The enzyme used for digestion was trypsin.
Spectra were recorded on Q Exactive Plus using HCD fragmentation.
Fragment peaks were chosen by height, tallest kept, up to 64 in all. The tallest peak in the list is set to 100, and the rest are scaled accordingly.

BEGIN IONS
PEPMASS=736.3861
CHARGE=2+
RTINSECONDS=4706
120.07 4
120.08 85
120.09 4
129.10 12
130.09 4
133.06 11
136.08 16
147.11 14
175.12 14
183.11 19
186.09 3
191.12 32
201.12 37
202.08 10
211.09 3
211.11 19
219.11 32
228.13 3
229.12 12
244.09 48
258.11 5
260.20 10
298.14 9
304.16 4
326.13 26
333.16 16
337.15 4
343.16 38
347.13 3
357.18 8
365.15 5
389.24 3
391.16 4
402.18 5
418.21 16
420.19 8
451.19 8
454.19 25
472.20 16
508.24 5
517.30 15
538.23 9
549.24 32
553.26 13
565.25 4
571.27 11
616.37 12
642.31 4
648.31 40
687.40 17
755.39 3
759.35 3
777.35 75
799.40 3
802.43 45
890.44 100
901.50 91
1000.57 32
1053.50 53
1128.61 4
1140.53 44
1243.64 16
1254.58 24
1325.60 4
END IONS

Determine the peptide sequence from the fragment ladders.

From precursor m/z 736.3861 and charge 2+, the neutral mass comes to 1470.758 Da.

y-ion ladder, read starting at the C-terminus, from H2O plus a proton (19.018):
y1 147.11: +128.09 = K
y2 260.20: +113.09 = L/I
y3 389.24: +129.04 = E
y4 517.30: +128.06 = Q
y5 616.37: +99.07 = V
y6 687.40: +71.03 = A
y7 802.43: +115.03 = D
y8 901.50: +99.07 = V
y9 1000.57: +99.07 = V
y10 1128.61: +128.04 = Q
y11 1243.64: +115.03 = D
Delta (MH+ - last y): 228.12 = a mass that would fit D + L/I, or E + V

b ladder (N-terminus first), start = proton (1.007):
b2 229.12: +228.11 = a mass that would fit D + L/I, or E + V, or M + P
b4 472.20: +243.08 = a mass that would fit D + Q, or E + N
b5 571.27: +99.07 = V

So far the sequence reads [228.11 Da]DQVVDAVQELK, with masses in place of the unread parts. L = Leu or Ile.

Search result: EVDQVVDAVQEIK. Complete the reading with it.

The gap of 228.11 is EV, calculated 228.111.
The peptide's calculated mass is 1470.757 Da.

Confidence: secure, 99%
Ion assignments: y8 901.50, y7 802.43, int(VDQ) 343.16, a2 201.12, y9 1000.57, b3-H2O 326.13, b4-H2O 454.19, b2-H2O 211.11, y6 687.40, b4 472.20, y11 1243.64, y4 517.30, y1 147.11, b5-H2O 553.26, b2 229.12, y5 616.37, y1-H2O 129.10, b5 571.27, y2 260.20, int(VQE) 357.18, y1-NH3 130.09, y10 1128.61, y3 389.24